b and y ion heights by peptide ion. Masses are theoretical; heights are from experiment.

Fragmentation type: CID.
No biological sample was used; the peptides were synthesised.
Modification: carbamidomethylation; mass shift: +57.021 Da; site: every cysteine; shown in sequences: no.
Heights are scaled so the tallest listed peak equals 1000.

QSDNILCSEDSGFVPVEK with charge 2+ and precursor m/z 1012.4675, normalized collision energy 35
331.1248 -> 8 b3 | 375.2238 -> 21 y3 | 445.1678 -> 9 b4 | 472.2766 -> 1000 y4 | 489.2505 -> 1 y9++ |
558.2518 -> 39 b5 | 571.3450 -> 155 y5 | 597.2878 -> 6 y11++ | 671.3359 -> 67 b6 | 677.3032 -> 2 y12++ |
718.4134 -> 43 y6 | 733.8452 -> 10 y13++ | 775.4349 -> 104 y7 | 790.3873 -> 7 y14++ | 831.3665 -> 47 b7 |
847.4087 -> 19 y15++ | 862.4669 -> 164 y8 | 904.9222 -> 14 y16++ | 918.3986 -> 29 b8 | 948.4382 -> 145 y17++ |
977.4938 -> 159 y9 | 1047.4412 -> 21 b9 | 1106.5364 -> 89 y10 | 1162.4681 -> 63 b10 | 1193.5685 -> 282 y11 |
1249.5001 -> 30 b11 | 1306.5216 -> 10 b12 | 1353.5991 -> 351 y12 | 1453.5900 -> 62 b13 | 1466.6832 -> 330 y13 |
1552.6584 -> 416 b14 | 1579.7672 -> 28 y14 | 1649.7112 -> 3 b15 | 1693.8102 -> 11 y15 | 1748.7795 -> 18 b16 |
1808.8372 -> 5 y16 | 1877.8221 -> 24 b17 | 1895.8691 -> 4 y17

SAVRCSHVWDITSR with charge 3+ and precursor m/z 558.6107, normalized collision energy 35
159.0764 -> 6 b2 | 175.1190 -> 12 y1 | 182.1030 -> 1 y3++ | 238.6450 -> 1 y4++ | 258.1448 -> 21 b3 |
262.1510 -> 9 y2 | 296.1585 -> 2 y5++ | 331.1580 -> 3 b6++ | 363.1987 -> 68 y3 | 389.1981 -> 15 y6++ |
399.6874 -> 602 b7++ | 414.2459 -> 14 b4 | 438.7323 -> 48 y7++ | 449.2216 -> 421 b8++ | 476.2827 -> 252 y4 |
507.2618 -> 19 y8++ | 542.2613 -> 156 b9++ | 550.7778 -> 17 y9++ | 574.2766 -> 17 b5 | 591.3097 -> 495 y5 |
599.7747 -> 335 b10++ | 630.7932 -> 18 y10++ | 656.3168 -> 50 b11++ | 661.3086 -> 59 b6 | 706.8406 -> 14 b12++ |
708.8437 -> 25 y11++ | 750.3566 -> 32 b13++ | 758.3779 -> 47 y12++ | 777.3890 -> 1000 y6 | 798.3676 -> 327 b7 |
876.4574 -> 197 y7 | 897.4360 -> 56 b8 | 1013.5163 -> 3 y8 | 1083.5153 -> 1 b9 | 1198.5422 -> 1 b10 |
1260.5790 -> 1 y10 | 1311.6262 -> 1 b11

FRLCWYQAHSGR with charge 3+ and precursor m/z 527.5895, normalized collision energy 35
160.0899 -> 11 y3++ | 175.1190 -> 66 y1 | 209.1341 -> 97 b3++ | 228.6193 -> 269 y4++ | 232.1404 -> 84 y2 |
264.1379 -> 139 y5++ | 289.1494 -> 7 b4++ | 304.1768 -> 94 b2 | 319.1725 -> 736 y3 | 328.1672 -> 104 y6++ |
382.1891 -> 234 b5++ | 417.2609 -> 87 b3 | 456.2314 -> 1000 y4 | 463.7207 -> 337 b6++ | 502.7385 -> 120 y8++ |
527.2685 -> 1 y5 | 563.2686 -> 175 b8++ | 577.2915 -> 264 b4 | 582.7538 -> 58 y9++ | 631.7980 -> 144 b9++ |
639.2958 -> 253 y10++ | 655.3270 -> 674 y6 | 675.3140 -> 132 b10++ | 703.8248 -> 33 b11++ | 717.3464 -> 44 y11++ |
763.3708 -> 544 b5 | 818.3904 -> 118 y7 | 926.4341 -> 314 b6 | 1004.4697 -> 13 y8 | 1054.4927 -> 161 b7 |
1125.5299 -> 161 b8

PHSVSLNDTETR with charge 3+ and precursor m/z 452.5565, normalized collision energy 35
138.5870 -> 1 y2++ | 161.5791 -> 1 b3++ | 175.1190 -> 23 y1 | 203.1082 -> 10 y3++ | 235.1190 -> 87 b2 |
253.6321 -> 111 y4++ | 254.6293 -> 25 b5++ | 276.1666 -> 250 y2 | 311.1456 -> 192 y5++ | 311.1714 -> 192 b6++ |
322.1510 -> 15 b3 | 368.1670 -> 1000 y6++ | 368.1928 -> 1000 b7++ | 405.2092 -> 563 y3 | 421.2194 -> 75 b4 |
424.7090 -> 116 y7++ | 425.7063 -> 646 b8++ | 468.2251 -> 158 y8++ | 476.2302 -> 288 b9++ | 506.2569 -> 544 y4 |
508.2514 -> 219 b5 | 540.7515 -> 219 b10++ | 561.2753 -> 10 y10++ | 591.2753 -> 31 b11++ | 621.2839 -> 876 y5 |
621.3355 -> 876 b6 | 629.8047 -> 1 y11++ | 735.3268 -> 300 y6 | 735.3784 -> 300 b7 | 848.4108 -> 3 y7 |
850.4053 -> 48 b8 | 935.4429 -> 2 y8 | 951.4531 -> 3 b9

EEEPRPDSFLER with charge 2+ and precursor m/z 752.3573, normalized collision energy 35
259.0925 -> 3 b2 | 304.1616 -> 5 y2 | 369.6745 -> 1 b6++ | 388.1351 -> 2 b3 | 417.2456 -> 8 y3 |
427.1880 -> 1 b7++ | 432.2165 -> 2 y7++ | 485.1878 -> 1 b4 | 510.2671 -> 4 y8++ | 544.2382 -> 2 b9++ |
558.7935 -> 1000 y9++ | 564.3140 -> 11 y4 | 600.7802 -> 2 b10++ | 623.3148 -> 184 y10++ | 641.2889 -> 33 b5 |
651.3461 -> 432 y5 | 665.3015 -> 4 b11++ | 687.8361 -> 231 y11++ | 738.3417 -> 4 b6 | 766.3730 -> 6 y6 |
853.3687 -> 298 b7 | 863.4258 -> 165 y7 | 940.4007 -> 8 b8 | 1087.4691 -> 14 b9 | 1116.5796 -> 1 y9 |
1200.5531 -> 26 b10 | 1245.6222 -> 1 y10 | 1329.5957 -> 103 b11